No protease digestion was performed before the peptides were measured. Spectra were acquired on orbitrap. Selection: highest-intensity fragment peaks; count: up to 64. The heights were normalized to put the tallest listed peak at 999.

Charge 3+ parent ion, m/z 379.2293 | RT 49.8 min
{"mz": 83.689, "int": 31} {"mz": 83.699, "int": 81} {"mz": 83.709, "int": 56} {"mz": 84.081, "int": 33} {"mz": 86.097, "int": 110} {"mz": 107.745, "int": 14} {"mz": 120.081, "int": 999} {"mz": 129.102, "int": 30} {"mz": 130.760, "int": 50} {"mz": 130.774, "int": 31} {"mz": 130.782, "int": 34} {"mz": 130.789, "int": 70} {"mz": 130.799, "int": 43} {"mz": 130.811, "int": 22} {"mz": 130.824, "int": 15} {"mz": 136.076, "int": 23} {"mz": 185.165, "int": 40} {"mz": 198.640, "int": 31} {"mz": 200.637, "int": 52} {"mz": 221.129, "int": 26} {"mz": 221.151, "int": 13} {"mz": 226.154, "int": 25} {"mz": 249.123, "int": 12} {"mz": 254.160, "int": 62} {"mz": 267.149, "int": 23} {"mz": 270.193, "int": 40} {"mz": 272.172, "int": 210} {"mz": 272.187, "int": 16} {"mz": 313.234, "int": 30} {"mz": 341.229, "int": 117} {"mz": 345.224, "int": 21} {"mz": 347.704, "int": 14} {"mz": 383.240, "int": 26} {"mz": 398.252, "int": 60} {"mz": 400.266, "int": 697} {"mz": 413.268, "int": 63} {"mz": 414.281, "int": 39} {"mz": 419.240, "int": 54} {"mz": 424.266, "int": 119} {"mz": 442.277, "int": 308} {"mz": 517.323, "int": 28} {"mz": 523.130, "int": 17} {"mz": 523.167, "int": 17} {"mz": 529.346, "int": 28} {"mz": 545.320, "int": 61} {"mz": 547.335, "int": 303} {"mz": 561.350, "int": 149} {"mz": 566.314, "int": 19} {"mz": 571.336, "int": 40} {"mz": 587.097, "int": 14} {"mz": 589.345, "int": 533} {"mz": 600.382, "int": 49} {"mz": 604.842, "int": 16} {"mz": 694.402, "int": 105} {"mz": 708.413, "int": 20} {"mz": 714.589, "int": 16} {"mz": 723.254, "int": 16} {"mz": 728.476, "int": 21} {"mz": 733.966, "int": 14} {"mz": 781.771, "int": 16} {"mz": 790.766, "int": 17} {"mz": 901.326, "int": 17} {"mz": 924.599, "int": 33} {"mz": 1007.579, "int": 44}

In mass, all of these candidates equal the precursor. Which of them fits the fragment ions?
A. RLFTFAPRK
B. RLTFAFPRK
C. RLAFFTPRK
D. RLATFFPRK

D (RLATFFPRK). b and y ions with a match: 3 for A, 5 for B, 4 for C and 9 for D.

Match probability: 99%
Annotated peaks: {"immonium F": 120.081, "y3+": 400.266, "b5+": 589.345, "b4+": 442.277, "y4+": 547.335, "a5+": 561.350, "b4-H2O+": 424.266, "b3+": 341.229, "immonium L/I": 86.097, "y5+": 694.402, "int. PR": 254.160, "y3++": 200.637, "b2+": 270.193, "b5-H2O+": 571.336, "a4+": 414.281, "immonium K-NH3": 84.081, "y1-H2O+": 129.102, "a3+": 313.234, "int. TF-CO": 221.129, "y3-NH3+": 383.240, "y5++": 347.704, "int. TF": 249.123}